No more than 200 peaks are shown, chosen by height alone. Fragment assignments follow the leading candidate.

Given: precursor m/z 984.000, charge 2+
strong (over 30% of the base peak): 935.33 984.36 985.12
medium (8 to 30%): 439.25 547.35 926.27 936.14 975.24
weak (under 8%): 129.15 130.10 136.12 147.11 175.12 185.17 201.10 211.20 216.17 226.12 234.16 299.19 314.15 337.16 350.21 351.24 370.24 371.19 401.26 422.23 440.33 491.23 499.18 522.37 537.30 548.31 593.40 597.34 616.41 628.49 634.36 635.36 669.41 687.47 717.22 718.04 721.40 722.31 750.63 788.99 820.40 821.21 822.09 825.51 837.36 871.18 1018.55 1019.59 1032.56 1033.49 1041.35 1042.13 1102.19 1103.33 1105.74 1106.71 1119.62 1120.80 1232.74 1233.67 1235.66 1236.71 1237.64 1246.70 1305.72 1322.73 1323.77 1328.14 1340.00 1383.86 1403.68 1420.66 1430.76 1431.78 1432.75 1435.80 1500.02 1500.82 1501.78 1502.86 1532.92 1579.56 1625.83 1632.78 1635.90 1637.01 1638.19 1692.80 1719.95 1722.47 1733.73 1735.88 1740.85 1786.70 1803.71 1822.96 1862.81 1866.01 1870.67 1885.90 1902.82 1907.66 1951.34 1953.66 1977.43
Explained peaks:
m/z 234.16: y2 +SK
m/z 337.16: y3 +C
m/z 547.35: y5 +PL
m/z 721.40: y7 +SS
m/z 1032.56: y10 +TPI
m/z 1232.74: y12 +SI
m/z 1430.76: y14 +PT
m/z 370.24: b4
m/z 537.30: b5 +S[Phospho]
m/z 129.15: y1-H2O
m/z 871.18: y18-H3PO4++
m/z 439.25: b5-H3PO4
m/z 837.36: b9-H3PO4
m/z 1018.55: b10-H2O
m/z 1235.66: b13-H3PO4
m/z 1322.73: b14-H3PO4
m/z 1532.92: b16-H3PO4
m/z 1635.90: b17-H3PO4
m/z 1305.72: a13
m/z 935.33: p-H3PO4++
m/z 975.24: p-H2O++
m/z 440.33: b5-H3PO4 iso1
m/z 548.31: y5 iso1
m/z 722.31: y7 iso1
m/z 1033.49: y10 iso1
m/z 1233.67: y12 iso1
m/z 1323.77: b14-H3PO4 iso1
m/z 1431.78: y14 iso1
Assignment: KGLAS[Phospho]PTSITPISSPLCSK
How sure: 0.98
Modified residues: phosphorylation on S5; Elemental formula: C82H144N21O30PS; Matched intensity: 42%; Bond coverage: 8 of 18; Observed mass: 1965.985 Da; Order taken from the database: K1-A4, P6-T7, S8-I9, T10-I12, P15-L16, S18-K19

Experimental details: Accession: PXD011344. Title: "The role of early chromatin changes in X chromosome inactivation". Sample from Mus musculus. Recorded for this sample: strain: TX1072 female embryonic stem cell line or derived clone; material: embryonic stem cell nuclear extract; extract: anti-FLAG immunoprecipitation, on-bead digest. Enzyme: trypsin. Acquired on Orbitrap Fusion with HCD. Low-resolution MS/MS; allow 0.5 m/z on fragment masses.